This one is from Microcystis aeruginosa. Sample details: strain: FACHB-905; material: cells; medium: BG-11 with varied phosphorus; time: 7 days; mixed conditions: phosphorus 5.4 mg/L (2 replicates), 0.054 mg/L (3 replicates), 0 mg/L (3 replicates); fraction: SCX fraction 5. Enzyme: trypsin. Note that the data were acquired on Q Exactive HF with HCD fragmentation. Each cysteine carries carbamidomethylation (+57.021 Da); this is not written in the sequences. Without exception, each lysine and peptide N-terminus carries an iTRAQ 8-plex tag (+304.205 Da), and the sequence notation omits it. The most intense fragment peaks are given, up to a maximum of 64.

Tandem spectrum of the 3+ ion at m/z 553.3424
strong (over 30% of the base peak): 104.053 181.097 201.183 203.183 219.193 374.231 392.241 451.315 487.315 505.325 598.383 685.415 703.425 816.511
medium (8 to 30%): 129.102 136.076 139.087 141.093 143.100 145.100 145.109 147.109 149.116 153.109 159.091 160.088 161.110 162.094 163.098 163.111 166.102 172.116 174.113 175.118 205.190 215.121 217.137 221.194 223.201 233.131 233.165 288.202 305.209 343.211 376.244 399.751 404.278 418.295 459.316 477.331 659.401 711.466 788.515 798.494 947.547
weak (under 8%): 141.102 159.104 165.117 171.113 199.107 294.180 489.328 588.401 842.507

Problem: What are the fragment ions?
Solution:
ion	m/z
y1 +K	451.315
y2 +F	598.383
y3 +I	711.466
y4 +M	842.507
b1 +S	392.241
b2 +I	505.325
b4 +PT	703.425
b5 +L	816.511
b6 +M	947.547
b2-H2O	487.315
b4-H2O	685.415
b5-H2O	798.494
a2	477.331
a5	788.515
int. PT-CO	171.113
int. PT-H2O	181.097
int. PT	199.107
immonium M	104.053
intact tag	305.209

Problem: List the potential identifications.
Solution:
#1 SIPTLMIFK: near certain, 99%

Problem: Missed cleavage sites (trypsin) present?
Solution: No site was missed.

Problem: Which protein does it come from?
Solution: Thioredoxin (trxA, B0JMT7), residues 74 to 82.

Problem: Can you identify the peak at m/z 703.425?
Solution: Ion b4 is the peak at m/z 703.425: the first 4 residues (SIPT), charge 1+.